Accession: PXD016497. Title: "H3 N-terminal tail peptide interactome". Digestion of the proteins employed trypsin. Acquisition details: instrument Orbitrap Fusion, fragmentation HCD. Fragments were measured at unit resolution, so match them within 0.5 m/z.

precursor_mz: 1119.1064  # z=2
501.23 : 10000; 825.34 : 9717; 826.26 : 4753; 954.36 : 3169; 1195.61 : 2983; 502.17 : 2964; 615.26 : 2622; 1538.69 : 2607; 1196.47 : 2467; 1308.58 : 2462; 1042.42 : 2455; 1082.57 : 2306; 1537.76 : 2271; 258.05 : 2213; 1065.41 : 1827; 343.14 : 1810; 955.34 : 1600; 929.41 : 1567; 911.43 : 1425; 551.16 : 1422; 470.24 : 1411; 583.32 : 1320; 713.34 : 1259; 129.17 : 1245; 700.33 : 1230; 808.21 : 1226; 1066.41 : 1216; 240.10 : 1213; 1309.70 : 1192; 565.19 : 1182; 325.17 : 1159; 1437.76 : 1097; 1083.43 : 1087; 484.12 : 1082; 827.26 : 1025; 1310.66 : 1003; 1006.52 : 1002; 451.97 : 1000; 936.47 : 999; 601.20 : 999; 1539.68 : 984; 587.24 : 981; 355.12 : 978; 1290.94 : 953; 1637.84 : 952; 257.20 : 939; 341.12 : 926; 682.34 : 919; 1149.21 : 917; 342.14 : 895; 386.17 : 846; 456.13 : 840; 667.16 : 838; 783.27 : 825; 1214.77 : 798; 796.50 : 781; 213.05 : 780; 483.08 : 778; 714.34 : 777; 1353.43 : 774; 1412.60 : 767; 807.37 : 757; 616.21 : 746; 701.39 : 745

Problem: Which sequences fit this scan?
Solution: LSGLTEVTQLLQEPLNPEQK 99%

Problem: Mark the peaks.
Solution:
* 240.10 = b3-18
* 258.05 = b3
* 343.14 = a4
* 386.17 = y3-18
* 483.08 = y4-18
* 484.12 = y4-17
* 501.23 = y4
* 502.17 = y4 isotope
* 583.32 = b6-18
* 601.20 = b6
* 615.26 = y5
* 616.21 = y5 isotope
* 682.34 = b7-18
* 700.33 = b7
* 783.27 = b8-18
* 807.37 = y7-18
* 825.34 = y7
* 826.26 = y7 isotope
* 911.43 = b9-18
* 929.41 = b9
* 936.47 = y8-18
* 954.36 = y8
* 955.34 = y8 isotope
* 1042.42 = b10
* 1065.41 = y9-17
* 1066.41 = y9-17 isotope
* 1082.57 = y9
* 1083.43 = y9 isotope
* 1195.61 = y10
* 1196.47 = y10 isotope
* 1308.58 = y11
* 1309.70 = y11 isotope
* 1412.60 = b13
* 1537.76 = y13
* 1538.69 = y13 isotope

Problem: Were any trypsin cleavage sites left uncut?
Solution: Zero missed sites.

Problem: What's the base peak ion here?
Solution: m/z 501.23 is identified as y4, representing the last 4 residues (PEQK), charge 1+.

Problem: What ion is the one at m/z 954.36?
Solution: m/z: 954.36 | Ion: y8 | Description: the last 8 residues (EPLNPEQK), charge 1+